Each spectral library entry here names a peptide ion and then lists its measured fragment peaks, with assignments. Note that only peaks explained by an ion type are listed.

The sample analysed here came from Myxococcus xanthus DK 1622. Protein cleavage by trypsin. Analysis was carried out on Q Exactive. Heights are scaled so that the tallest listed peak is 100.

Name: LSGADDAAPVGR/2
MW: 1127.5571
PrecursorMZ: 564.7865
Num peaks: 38
86.097 100 imm. L/I
101.071 8 internal-GA-CO
112.087 3 imm. R-NH3
115.087 3 internal-AA-CO
129.066 9 internal-GA
143.081 3 internal-AA
145.061 9 internal-SG
158.093 4 y1-NH3
159.077 3 internal-AD-CO
169.097 4 internal-AP
173.129 34 a2
175.119 18 y1
183.113 8 b2-H2O
187.072 3 internal-AD
197.128 2 internal-PV
201.124 24 b2
216.098 10 internal-SGA
231.061 2 internal-DD
232.139 7 y2
240.134 28 b3-H2O
244.093 6 internal-GAD
258.145 15 b3
301.186 8 a4
302.098 5 internal-ADD
329.182 3 b4
331.124 8 internal-SGAD
359.119 4 internal-GADD
411.236 6 y4-NH3
428.262 56 y4
444.210 2 b5
499.299 32 y5
570.336 38 y6
685.363 26 y7
800.390 36 y8
871.425 8 y9
928.448 39 y10
997.463 3 y11-H2O
1015.480 23 y11
Confidence in the match: 99%

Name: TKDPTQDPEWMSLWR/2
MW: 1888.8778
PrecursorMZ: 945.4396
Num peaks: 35
171.112 3 internal-PT-CO
175.119 13 y1
185.091 3 internal-DP-CO
199.107 8 internal-PT
201.122 5 internal-SL
212.138 5 b2-H2O
213.086 4 internal-DP
230.150 19 b2
244.091 5 internal-QD
314.134 6 internal-DPT
327.166 13 b3-H2O
345.140 4 internal-TQD
345.176 32 b3
361.198 6 y2
442.193 21 internal-DPTQ
561.313 9 y4
671.332 5 b6
692.357 9 y5
768.345 3 b7-H2O
769.328 3 b7-NH3
773.361 19 y12^2
786.361 23 b7
830.875 7 y13^2
878.436 10 y6
894.912 4 y14^2
936.446 5 p-H2O^2
936.928 4 p-NH3^2
1007.467 4 y7
1104.529 100 y8
1219.558 25 y9
1330.591 4 y10-NH3
1347.611 11 y10
1448.668 7 y11
1545.718 48 y12
1660.742 19 y13
Confidence in the match: 90%